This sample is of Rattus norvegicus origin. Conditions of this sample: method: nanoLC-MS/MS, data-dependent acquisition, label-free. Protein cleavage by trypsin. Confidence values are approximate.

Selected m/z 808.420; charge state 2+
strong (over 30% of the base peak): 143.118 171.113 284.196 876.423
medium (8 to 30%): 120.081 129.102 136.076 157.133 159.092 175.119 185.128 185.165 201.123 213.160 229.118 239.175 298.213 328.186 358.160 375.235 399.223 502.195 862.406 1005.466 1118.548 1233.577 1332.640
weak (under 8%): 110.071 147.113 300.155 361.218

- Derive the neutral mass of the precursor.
  Taking the proton mass 1.00728 off the m/z and then multiplying by 2 gives 1614.825 Da.

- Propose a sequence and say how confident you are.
  #1 AVLVDLEPGTMDSIR - 99%

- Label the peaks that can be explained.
  y1+ = 175.119 | y3+ = 375.235 | y8+ = 876.423 | y9+ = 1005.466 | y10+ = 1118.548 | y11+ = 1233.577 | y12+ = 1332.640 | b2+ = 171.113 | b3+ = 284.196 | a2+ = 143.118 | internal VL-CO = 185.165 | internal SI = 201.123 | internal VL = 213.160 | internal DL = 229.118 | internal LVD = 328.186 | internal DLE = 358.160 | internal PGTMD = 502.195

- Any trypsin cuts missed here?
  Missed cleavages: none.

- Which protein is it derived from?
  Tubulin beta chain (Tubb1, A6KL34), residues 63 to 77.